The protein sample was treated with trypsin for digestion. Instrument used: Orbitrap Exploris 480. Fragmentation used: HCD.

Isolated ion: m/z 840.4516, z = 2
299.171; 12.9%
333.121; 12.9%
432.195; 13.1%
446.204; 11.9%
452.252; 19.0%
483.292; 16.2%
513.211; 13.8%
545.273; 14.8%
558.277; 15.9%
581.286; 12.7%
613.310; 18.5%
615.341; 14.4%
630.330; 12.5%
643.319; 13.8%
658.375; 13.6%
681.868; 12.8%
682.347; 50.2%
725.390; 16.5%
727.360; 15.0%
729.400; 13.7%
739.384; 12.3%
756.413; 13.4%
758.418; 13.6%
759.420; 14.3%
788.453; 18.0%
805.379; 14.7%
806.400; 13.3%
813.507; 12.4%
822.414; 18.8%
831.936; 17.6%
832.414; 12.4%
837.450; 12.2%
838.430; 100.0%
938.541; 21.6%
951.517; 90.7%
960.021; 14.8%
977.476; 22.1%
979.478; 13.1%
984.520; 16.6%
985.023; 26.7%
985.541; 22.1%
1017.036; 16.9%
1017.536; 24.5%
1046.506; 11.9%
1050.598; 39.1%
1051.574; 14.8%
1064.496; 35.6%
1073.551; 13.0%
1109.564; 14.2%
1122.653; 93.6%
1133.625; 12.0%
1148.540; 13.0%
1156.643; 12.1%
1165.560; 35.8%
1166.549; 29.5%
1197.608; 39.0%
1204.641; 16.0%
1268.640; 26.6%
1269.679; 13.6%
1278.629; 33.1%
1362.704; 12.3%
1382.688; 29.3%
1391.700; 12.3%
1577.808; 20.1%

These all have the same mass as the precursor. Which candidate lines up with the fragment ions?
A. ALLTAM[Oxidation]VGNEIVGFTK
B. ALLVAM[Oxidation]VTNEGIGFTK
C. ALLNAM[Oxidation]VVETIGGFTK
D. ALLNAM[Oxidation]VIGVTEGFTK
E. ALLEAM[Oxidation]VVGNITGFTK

Answer D: ALLNAM[Oxidation]VIGVTEGFTK.

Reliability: very high
Marked peaks: 299.171 [int. LNA], 333.121 [int. NAM[Oxidation]], 446.204 [int. LNAM[Oxidation]], 452.252 [y4], 483.292 [b5], 581.286 [y5], 613.310 [b6-NH3], 630.330 [b6], 682.347 [y6], 729.400 [b7], 739.384 [y14-H2O 2+], 831.936 [p-NH3 2+], 838.430 [y8], 951.517 [y9], 1050.598 [y10], 1133.625 [y11-CH4SO], 1197.608 [y11], 1268.640 [y12], 1382.688 [y13]